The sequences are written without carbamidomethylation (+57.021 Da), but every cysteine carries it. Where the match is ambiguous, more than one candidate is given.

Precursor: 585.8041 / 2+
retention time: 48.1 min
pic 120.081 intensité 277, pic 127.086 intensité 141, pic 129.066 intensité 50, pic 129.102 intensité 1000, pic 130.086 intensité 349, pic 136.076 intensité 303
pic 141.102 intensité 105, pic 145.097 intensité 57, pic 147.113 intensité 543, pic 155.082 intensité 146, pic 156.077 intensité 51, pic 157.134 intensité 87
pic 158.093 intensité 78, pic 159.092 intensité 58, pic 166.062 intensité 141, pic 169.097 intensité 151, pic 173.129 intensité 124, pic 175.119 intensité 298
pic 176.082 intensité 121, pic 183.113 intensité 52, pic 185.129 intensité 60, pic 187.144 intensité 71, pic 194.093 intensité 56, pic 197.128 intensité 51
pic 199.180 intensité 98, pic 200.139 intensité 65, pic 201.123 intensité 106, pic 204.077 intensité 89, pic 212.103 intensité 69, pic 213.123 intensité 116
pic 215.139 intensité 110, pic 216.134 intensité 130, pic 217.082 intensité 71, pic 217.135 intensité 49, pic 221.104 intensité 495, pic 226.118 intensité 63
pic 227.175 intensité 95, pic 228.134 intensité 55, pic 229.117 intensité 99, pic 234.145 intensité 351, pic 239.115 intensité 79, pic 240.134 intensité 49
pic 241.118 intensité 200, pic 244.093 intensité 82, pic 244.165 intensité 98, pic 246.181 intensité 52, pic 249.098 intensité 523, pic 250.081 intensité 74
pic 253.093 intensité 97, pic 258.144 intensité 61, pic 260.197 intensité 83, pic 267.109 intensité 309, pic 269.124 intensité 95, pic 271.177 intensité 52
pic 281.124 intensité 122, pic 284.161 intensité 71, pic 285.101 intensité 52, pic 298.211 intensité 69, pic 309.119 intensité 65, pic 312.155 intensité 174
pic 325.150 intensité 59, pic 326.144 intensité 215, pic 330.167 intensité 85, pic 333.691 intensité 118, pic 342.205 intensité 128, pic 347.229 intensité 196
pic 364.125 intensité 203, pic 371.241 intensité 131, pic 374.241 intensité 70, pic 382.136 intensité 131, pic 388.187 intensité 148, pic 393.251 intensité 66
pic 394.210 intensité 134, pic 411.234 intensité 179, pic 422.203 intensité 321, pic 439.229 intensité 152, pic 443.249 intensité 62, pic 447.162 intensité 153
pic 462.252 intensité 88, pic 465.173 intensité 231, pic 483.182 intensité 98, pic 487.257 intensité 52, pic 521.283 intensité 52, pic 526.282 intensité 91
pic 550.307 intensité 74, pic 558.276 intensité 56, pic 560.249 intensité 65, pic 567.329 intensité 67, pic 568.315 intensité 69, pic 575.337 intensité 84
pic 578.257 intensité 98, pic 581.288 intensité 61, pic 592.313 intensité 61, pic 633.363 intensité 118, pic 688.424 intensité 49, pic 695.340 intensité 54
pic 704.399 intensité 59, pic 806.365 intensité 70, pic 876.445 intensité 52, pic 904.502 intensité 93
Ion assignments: 147.11 y1, 234.15 y2, 347.23 y3, 462.25 y4, 575.34 y5, 688.42 y6, 904.50 y8, 521.28 y9^2, 267.11 b2, 382.14 b3, 483.18 b4, 129.10 y1-H2O, 130.09 y1-NH3, 216.13 y2-H2O, 249.10 b2-H2O, 364.13 b3-H2O, 465.17 b4-H2O, 578.26 b5-H2O, 806.37 b7-H2O, 239.12 a2, 312.16 internal-DTI-H2O, 330.17 internal-DTI, 342.21 internal-ILD, 443.25 internal-DTIL
Peptide candidates:
  EHDTILDLSK | 0.99
Modifications: none
Chemical formula: C50H83N13O19
Monoisotopic mass: 1169.5928 Da
Mass error: +0.7 ppm
Share of listed intensity explained: 39%
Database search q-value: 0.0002
Species: Treponema denticola
Observed mass: 1169.594 Da

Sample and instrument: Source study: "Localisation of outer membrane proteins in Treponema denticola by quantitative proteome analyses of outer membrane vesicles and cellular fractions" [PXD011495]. Species sampled: Treponema denticola ATCC 35405. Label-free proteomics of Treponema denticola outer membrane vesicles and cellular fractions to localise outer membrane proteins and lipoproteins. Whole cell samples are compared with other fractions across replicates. SDS-PAGE for 6 min, in-gel trypsin digestion, Orbitrap (Q Exactive) LC-MS/MS, label-free quantification with MaxQuant. Sample details: strain: ATCC 35405. Proteins were proteolysed with trypsin. Run on Q Exactive.